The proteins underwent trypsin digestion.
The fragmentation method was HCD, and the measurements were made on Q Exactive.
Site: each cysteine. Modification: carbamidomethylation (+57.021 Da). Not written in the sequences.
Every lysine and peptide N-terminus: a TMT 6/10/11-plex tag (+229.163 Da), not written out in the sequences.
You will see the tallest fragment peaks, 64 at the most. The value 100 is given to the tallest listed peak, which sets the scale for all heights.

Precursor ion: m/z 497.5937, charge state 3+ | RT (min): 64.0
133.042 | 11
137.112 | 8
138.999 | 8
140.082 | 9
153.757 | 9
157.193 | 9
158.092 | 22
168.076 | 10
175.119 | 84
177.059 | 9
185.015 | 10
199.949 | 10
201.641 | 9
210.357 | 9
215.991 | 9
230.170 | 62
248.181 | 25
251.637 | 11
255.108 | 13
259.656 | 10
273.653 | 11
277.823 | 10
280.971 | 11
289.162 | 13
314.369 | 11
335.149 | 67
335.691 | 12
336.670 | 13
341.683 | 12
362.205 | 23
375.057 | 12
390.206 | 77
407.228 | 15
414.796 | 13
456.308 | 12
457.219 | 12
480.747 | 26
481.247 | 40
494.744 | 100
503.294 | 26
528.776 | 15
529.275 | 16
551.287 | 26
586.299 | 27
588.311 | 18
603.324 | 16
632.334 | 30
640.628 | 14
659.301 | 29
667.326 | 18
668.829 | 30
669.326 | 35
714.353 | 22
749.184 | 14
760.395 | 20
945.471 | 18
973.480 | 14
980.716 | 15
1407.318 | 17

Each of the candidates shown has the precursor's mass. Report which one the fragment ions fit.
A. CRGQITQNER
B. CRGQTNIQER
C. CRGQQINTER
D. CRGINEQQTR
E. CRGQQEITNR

E, i.e. CRGQQEITNR. Matching the b and y ions to the spectrum gives 7 for A, 7 for B, 8 for C, 6 for D and 11 for E.

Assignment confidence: very strong, 99%
Annotated peaks:
b6^2 494.744
y1 175.119
b1 390.206
cleaved tag 230.170
y5 632.334
b3-NH3 586.299
b7^2 551.287
y4 503.294
a1 362.205
b4-NH3 714.353
y1-NH3 158.092
y6 760.395
y8 945.471
b2-NH3 529.275
b3 603.324
y2 289.162
b2^2 273.653
imm. C(cam) 133.042